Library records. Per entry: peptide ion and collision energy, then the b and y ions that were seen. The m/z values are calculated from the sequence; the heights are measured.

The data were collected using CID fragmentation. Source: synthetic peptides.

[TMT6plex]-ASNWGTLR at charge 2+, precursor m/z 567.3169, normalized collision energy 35
959.515:6934 = b7
846.431:10000 = b6
833.426:6592 = y7
746.394:3408 = y6
745.383:5342 = b5
688.362:4546 = b4
632.352:1932 = y5
502.282:4773 = b3
446.272:1477 = y4
389.251:795 = y3
388.239:1591 = b2
373.701:909 = y6++
301.207:3408 = b1
288.203:1023 = y2
175.119:3635 = y1

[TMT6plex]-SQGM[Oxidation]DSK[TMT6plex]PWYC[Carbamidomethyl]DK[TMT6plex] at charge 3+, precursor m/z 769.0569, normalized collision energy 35
1097.529:10000 = y6
965.447:7500 = b12++
814.397:2500 = y4
771.413:5000 = y8++
727.897:2500 = y7++
651.333:2500 = y3
604.821:7500 = b7++
445.261:2500 = b2
376.276:10000 = y1

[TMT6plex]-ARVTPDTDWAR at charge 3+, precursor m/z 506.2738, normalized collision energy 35
1085.579:200 = b8
860.390:900 = y7
763.337:300 = y6
671.851:2600 = b10++
657.424:700 = b4
648.310:3101 = y5
636.333:1899 = b9++
608.807:100 = y10++
556.377:200 = b3
547.262:300 = y4
543.293:10000 = b8++
530.757:300 = y9++
485.780:900 = b7++
481.222:200 = y8++
457.308:200 = b2
435.256:6099 = b6++
432.235:5801 = y3
430.698:900 = y7++
382.172:200 = y6++
377.742:200 = b5++
329.216:700 = b4++
301.207:200 = b1
229.158:600 = b2++
175.119:1100 = y1

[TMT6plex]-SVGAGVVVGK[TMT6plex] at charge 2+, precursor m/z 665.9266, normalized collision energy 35
1014.651:3201 = y9
955.577:900 = b9
915.582:8198 = y8
898.556:5898 = b8
858.561:2300 = y7
799.488:8101 = b7
787.524:6602 = y6
730.502:2000 = y5
700.419:8101 = b6
631.434:9600 = y4
601.351:5200 = b5
544.329:4700 = b4
532.366:8198 = y3
473.292:3101 = b3
433.297:10000 = y2
416.271:3201 = b2
376.276:1801 = y1
317.202:3799 = b1